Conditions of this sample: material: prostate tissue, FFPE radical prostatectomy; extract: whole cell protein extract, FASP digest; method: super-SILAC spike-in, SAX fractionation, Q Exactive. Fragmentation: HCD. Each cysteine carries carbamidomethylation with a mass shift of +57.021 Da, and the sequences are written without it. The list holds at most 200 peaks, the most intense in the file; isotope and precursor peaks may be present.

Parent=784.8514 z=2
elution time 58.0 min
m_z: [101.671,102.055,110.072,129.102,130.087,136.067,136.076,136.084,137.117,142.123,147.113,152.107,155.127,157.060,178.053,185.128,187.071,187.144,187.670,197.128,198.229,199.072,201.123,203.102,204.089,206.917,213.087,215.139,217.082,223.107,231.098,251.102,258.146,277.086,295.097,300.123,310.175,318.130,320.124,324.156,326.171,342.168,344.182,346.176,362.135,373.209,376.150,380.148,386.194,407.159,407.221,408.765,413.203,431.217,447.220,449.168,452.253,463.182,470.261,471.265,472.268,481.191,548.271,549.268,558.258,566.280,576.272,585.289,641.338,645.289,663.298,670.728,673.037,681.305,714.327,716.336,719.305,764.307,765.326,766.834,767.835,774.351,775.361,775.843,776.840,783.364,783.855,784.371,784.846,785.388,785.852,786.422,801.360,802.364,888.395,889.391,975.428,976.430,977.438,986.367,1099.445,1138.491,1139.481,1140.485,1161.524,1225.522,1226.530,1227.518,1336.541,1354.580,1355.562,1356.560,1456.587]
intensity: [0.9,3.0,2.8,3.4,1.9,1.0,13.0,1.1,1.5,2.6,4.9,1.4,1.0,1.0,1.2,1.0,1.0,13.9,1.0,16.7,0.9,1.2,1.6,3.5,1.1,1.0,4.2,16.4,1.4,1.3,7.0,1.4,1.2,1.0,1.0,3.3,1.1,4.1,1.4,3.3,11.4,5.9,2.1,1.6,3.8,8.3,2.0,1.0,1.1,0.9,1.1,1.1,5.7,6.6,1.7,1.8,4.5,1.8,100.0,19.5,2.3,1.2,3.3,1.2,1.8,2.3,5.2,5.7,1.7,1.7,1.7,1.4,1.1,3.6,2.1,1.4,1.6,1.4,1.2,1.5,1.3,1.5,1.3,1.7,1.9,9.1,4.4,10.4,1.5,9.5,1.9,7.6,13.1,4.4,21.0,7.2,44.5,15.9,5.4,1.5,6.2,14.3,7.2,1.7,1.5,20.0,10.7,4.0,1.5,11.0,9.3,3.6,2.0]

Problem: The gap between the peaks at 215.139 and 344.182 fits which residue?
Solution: The spacing of 129.043 matches glutamate (E), whose residue mass is 129.043.

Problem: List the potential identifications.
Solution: LTESYSSSQ(deam)DPPEK (prob. 99%)

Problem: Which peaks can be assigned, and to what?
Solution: y1 +K at 147.113; y3 +PE at 373.209; y4 +P at 470.261; y5 +D at 585.289; y6 +Q(deam) at 714.327; y7 +S at 801.360; y8 +S at 888.395; y9 +S at 975.428; y10 +Y at 1138.491; y11 +S at 1225.522; b2 +LT at 215.139; b3 +E at 344.182; b4 +S at 431.217; b6 +YS at 681.305; b10 at 1099.445; y1-H2O at 129.102; y1-NH3 at 130.087; y2-H2O at 258.146; y4-H2O at 452.253; y13-H2O^2+ at 719.305; b2-H2O at 197.128; b3-H2O at 326.171; b4-H2O at 413.203; b5-H2O at 576.272; b6-H2O at 663.298; a2 at 187.144; prec-H2O^2+ at 775.843; internal-ES-H2O at 199.072; internal-TE-CO at 203.102; internal-DP at 213.087; internal-ES at 217.082; internal-SY-CO at 223.107; internal-TE at 231.098; internal-SY at 251.102; internal-TES at 318.130; internal-PPE at 324.156; internal-ESY-H2O at 362.135; internal-ESY at 380.148; internal-TESY at 481.191; immonium E at 102.055; immonium Y at 136.076; y4 iso1 at 471.265; y4 iso2 at 472.268; y7 iso1 at 802.364; y9 iso1 at 976.430; y9 iso2 at 977.438; y11 iso1 at 1226.530

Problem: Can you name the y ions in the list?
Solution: y1, y3, y4, y5, y6, y7, y8, y9, y10 and y11.

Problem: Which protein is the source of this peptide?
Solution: Ubiquitin-like modifier-activating enzyme 1 (UBA1, P22314), residues 614 to 627.